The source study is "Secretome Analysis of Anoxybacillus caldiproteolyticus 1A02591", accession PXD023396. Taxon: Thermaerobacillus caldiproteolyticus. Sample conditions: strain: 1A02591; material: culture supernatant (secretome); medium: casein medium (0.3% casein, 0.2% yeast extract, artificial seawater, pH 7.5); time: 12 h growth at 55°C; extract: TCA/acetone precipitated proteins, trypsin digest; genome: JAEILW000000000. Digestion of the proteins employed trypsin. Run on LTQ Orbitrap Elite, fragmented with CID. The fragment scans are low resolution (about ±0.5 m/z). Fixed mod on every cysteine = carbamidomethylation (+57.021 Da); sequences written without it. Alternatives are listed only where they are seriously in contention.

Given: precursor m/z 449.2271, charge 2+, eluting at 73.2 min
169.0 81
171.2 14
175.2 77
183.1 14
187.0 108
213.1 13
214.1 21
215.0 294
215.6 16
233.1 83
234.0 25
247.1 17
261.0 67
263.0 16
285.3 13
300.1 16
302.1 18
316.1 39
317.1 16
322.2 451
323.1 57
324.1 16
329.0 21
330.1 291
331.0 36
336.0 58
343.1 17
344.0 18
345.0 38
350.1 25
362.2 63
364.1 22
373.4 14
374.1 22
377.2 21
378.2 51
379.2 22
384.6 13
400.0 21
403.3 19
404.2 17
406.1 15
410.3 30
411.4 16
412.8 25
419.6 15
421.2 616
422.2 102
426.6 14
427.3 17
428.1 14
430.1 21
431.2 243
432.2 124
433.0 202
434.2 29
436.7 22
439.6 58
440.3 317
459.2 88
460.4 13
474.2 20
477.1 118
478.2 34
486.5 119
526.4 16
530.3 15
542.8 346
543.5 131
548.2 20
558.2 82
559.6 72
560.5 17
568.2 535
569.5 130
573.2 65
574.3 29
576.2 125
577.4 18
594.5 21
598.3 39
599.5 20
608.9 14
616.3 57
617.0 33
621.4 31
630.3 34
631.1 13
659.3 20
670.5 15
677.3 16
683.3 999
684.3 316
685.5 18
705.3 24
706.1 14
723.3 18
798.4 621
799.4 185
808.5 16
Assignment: VN[Deamidated]DFVFR, 99%
Modifications: deamidation on N2 | Chemical formula: C42H60N10O12 | Calculated monoisotopic mass: 896.4392 Da | Precursor mass error: +0.5 ppm | Matched intensity: 63% | Bonds covered: 6 of 6 | Neutral mass: 896.440 Da
Peak identities: 175.2 (y1) | 322.2 (y2) | 421.2 (y3) | 568.2 (y4) | 683.3 (y5) | 798.4 (y6) | 215.0 (b2) | 330.1 (b3) | 477.1 (b4) | 576.2 (b5) | 459.2 (b4-H2O) | 558.2 (b5-H2O) | 705.3 (b6-H2O) | 187.0 (a2) | 440.3 (prec-H2O^2) | 422.2 (y3 13C) | 460.4 (b4-H2O 13C) | 478.2 (b4 13C) | 577.4 (b5 13C) | 684.3 (y5 13C) | 706.1 (b6-H2O 13C) | 799.4 (y6 13C)